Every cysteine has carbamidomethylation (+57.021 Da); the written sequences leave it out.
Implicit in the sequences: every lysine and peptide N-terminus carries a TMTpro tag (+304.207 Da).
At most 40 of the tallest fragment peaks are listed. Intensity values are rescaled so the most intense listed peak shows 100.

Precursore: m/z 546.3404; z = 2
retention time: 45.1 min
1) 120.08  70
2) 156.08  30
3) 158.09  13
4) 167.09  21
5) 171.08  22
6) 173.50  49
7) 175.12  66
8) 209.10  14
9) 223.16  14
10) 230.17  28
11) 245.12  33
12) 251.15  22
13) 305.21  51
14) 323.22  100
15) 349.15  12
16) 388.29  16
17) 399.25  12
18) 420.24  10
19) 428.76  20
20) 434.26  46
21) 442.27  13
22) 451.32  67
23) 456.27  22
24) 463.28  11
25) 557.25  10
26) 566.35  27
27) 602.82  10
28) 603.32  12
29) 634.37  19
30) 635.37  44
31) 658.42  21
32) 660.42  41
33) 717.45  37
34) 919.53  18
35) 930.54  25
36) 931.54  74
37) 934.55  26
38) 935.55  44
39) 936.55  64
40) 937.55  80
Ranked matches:
* EILGISR (high, 90%)
Formula: C42[13C]7H87N11[15N]2O14
Calculated monoisotopic mass: 1090.6671 Da
Mass error: -0.8 ppm
Bonds covered: 4 of 6
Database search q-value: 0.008
Order not fixed by the main ion series: I5-S6
Assignments:
1) 120.08  70 n/a
2) 156.08  30 n/a
3) 158.09  13 y1-NH3
4) 167.09  21 n/a
5) 171.08  22 n/a
6) 173.50  49 n/a
7) 175.12  66 y1
8) 209.10  14 n/a
9) 223.16  14 n/a
10) 230.17  28 n/a
11) 245.12  33 y2-NH3
12) 251.15  22 n/a
13) 305.21  51 tag ion
14) 323.22  100 n/a
15) 349.15  12 n/a
16) 388.29  16 n/a
17) 399.25  12 n/a
18) 420.24  10 n/a
19) 428.76  20 n/a
20) 434.26  46 b1
21) 442.27  13 n/a
22) 451.32  67 n/a
23) 456.27  22 n/a
24) 463.28  11 n/a
25) 557.25  10 n/a
26) 566.35  27 n/a
27) 602.82  10 n/a
28) 603.32  12 n/a
29) 634.37  19 n/a
30) 635.37  44 n/a
31) 658.42  21 y6
32) 660.42  41 b3
33) 717.45  37 b4
34) 919.53  18 n/a
35) 930.54  25 n/a
36) 931.54  74 n/a
37) 934.55  26 n/a
38) 935.55  44 n/a
39) 936.55  64 n/a
40) 937.55  80 n/a

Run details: Sample origin: Rattus norvegicus. Cleavage enzyme: trypsin. The instrument in this experiment was Orbitrap Fusion; ions were fragmented by HCD.